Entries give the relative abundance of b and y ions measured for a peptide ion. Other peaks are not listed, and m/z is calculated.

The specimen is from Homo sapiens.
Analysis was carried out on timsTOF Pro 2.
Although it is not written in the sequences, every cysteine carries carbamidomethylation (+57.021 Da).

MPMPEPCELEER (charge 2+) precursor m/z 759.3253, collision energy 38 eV
1. 304.162 999 y2
2. 360.141 471 b3
3. 546.288 781 y4
4. 586.236 241 b5
5. 932.414 551 y7
6. 1061.457 138 y8
7. 1158.510 723 y9
8. 1289.550 264 y10
9. 1386.603 126 y11

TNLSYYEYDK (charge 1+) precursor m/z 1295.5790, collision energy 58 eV
1. 262.140 385 y2
2. 416.214 300 b4
3. 425.203 999 y3
4. 554.246 371 y4
5. 717.309 814 y5
6. 871.383 328 b7
7. 880.372 742 y6
8. 967.404 357 y7
9. 1034.447 171 b8
10. 1080.488 385 y8
11. 1149.474 571 b9

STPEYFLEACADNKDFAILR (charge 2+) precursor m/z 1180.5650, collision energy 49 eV
1. 288.203 285 y2
2. 472.324 742 y4
3. 619.393 685 y5
4. 725.314 285 b6
5. 1091.584 742 y9
6. 1393.689 999 y12
7. 1635.816 314 y14

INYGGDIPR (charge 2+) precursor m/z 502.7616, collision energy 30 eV
1. 228.134 853 b2
2. 272.172 548 y2
3. 385.256 938 y3
4. 500.283 524 y4
5. 557.304 816 y5
6. 614.326 828 y6
7. 777.389 999 y7
8. 891.432 500 y8

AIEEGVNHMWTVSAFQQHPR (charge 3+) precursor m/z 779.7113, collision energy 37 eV
1. 272.172 921 y2
2. 314.171 389 b3
3. 409.231 363 y3
4. 442.230 298 y7 2+
5. 443.214 584 b4
6. 485.746 467 y8 2+
7. 500.235 571 b5
8. 535.281 311 y9 2+
9. 537.289 921 y4
10. 584.266 700 b10 2+
11. 585.804 389 y10 2+
12. 599.304 467 b6
13. 634.790 649 b11 2+
14. 665.348 506 y5
15. 684.324 869 b12 2+
16. 713.346 130 b7
17. 727.840 661 b13 2+
18. 763.359 130 b14 2+
19. 812.416 623 y6
20. 812.894 675 y13 2+
21. 869.915 376 y14 2+
22. 883.453 804 y7
23. 919.449 272 y15 2+
24. 947.960 999 y16 2+
25. 970.485 649 y8
26. 981.446 350 b9
27. 1012.481 830 y17 2+
28. 1033.481 779 b18 2+
29. 1077.003 843 y18 2+
30. 1167.525 376 b10
31. 1170.601 779 y10
32. 1268.573 130 b11
33. 1356.681 506 y11
34. 1367.641 739 b12
35. 1487.721 376 y12